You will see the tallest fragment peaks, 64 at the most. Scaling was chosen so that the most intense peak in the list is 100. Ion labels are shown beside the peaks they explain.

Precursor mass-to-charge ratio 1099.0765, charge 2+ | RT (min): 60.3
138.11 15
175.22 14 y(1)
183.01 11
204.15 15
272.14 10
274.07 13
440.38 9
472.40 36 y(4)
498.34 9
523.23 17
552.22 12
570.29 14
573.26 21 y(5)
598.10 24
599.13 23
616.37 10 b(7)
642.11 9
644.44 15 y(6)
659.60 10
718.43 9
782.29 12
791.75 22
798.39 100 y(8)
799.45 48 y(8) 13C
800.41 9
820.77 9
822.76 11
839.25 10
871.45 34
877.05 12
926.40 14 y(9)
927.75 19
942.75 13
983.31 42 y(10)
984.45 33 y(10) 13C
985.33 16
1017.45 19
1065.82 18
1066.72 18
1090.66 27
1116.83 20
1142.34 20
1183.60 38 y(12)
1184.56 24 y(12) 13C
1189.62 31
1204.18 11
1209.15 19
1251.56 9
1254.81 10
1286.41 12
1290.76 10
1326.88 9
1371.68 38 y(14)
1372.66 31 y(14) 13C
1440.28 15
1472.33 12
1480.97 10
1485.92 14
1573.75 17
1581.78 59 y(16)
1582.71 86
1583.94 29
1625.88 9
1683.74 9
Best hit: AGSLEGTPLSTSIGQPGATPVTR
Match probability: 90%
Modified residues: none | Theoretical neutral mass: 2196.1386 Da | Precursor error: -0.1 ppm | Source protein: Tuberin (tsc2.L, A0A8J1LV85) | Residues: 1134-1156 | Organism: Xenopus laevis | Observed mass: 2196.138 Da | Order taken from the database: A1-T7, P8-L9, S10-T11, S12-I13, P16-G17, P20-T22

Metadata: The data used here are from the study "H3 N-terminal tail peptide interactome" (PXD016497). The biological material was derived from Xenopus laevis. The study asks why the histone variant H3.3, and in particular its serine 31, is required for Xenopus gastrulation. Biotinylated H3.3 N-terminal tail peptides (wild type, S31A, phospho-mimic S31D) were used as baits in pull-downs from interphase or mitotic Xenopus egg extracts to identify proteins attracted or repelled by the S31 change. Sample conditions: material: egg extract; extract: biotinylated H3.3 N-terminal tail peptide pull-down, streptavidin beads. Digest: trypsin. Run on Orbitrap Fusion, fragmented with HCD. Fragment tolerance: 0.5 m/z.